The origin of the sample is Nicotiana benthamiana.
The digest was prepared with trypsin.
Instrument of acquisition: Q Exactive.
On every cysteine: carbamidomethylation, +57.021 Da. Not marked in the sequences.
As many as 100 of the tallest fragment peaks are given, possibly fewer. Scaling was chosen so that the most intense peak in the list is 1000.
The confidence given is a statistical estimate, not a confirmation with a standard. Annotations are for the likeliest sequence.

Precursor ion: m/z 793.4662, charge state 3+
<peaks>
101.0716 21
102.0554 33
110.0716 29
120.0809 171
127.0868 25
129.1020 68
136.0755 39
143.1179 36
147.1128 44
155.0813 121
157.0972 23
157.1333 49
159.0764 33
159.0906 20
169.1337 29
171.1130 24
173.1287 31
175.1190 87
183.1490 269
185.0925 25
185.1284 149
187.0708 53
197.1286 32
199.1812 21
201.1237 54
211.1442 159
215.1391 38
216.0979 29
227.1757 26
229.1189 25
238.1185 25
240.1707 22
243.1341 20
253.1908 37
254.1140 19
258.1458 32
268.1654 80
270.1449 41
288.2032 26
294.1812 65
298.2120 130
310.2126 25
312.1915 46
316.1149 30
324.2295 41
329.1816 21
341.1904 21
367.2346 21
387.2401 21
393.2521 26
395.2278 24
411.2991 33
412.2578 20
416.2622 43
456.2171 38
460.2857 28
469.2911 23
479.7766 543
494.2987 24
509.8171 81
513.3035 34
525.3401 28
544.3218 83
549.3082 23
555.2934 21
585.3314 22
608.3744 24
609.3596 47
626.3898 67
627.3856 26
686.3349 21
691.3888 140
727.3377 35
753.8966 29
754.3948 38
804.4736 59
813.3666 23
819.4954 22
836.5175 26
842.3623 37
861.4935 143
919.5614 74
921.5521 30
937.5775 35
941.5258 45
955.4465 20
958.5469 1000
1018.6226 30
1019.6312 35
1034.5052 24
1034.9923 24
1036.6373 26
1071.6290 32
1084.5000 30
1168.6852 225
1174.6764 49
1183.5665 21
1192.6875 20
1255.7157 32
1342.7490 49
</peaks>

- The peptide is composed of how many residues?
  Residue count: 22.

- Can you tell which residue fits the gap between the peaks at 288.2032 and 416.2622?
  It works out to 128.0590, which fits glutamine (Q) (residue mass 128.0586).

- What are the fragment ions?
  175.1190 is y1 +R | 288.2032 is y2 +L | 416.2622 is y3 +Q | 544.3218 is y4 +Q | 691.3888 is y5 +F | 804.4736 is y6 +L | 861.4935 is y7 +G | 958.5469 is y8 +P | 479.7766 is y8²⁺ | 1071.6290 is y9 +I | 1168.6852 is y10 +P | 1255.7157 is y11 +S | 1342.7490 is y12 +S | 185.1284 is b2 +LA | 298.2120 is b3 +I | 411.2991 is b4 +L | 525.3401 is b5 +N | 626.3898 is b6 +T | 836.5175 is b8 +PL | 937.5775 is b9 +T | 1036.6373 is b10 +V | 941.5258 is y8-NH3 | 608.3744 is b6-H2O | 609.3596 is b6-NH3 | 819.4954 is b8-NH3 | 919.5614 is b9-H2O | 1018.6226 is b10-H2O | 1192.6875 is b12-H2O | 157.1333 is a2 | 127.0868 is internal PG-CO | 143.1179 is internal GL-CO | 155.0813 is internal PG | 157.0972 is internal SP-CO | 171.1130 is internal GL | 173.1287 is internal TV-CO | 183.1490 is internal PL-CO | 185.0925 is internal SP | 197.1286 is internal LT-H2O | 199.1812 is internal IL-CO | 201.1237 is internal TV | 211.1442 is internal PL | 215.1391 is internal LT | 216.0979 is internal NT | 227.1757 is internal IL | 268.1654 is internal IPG | 294.1812 is internal TPL-H2O | 312.1915 is internal TPL | 329.1816 is internal LNT | 395.2278 is internal SPIP | 412.2578 is internal AILN | 101.0716 is Q immonium | 120.0809 is F immonium | 1019.6312 is b10-H2O 13C

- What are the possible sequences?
  LAILNTPLTVSSPIPGLFQQLR, confident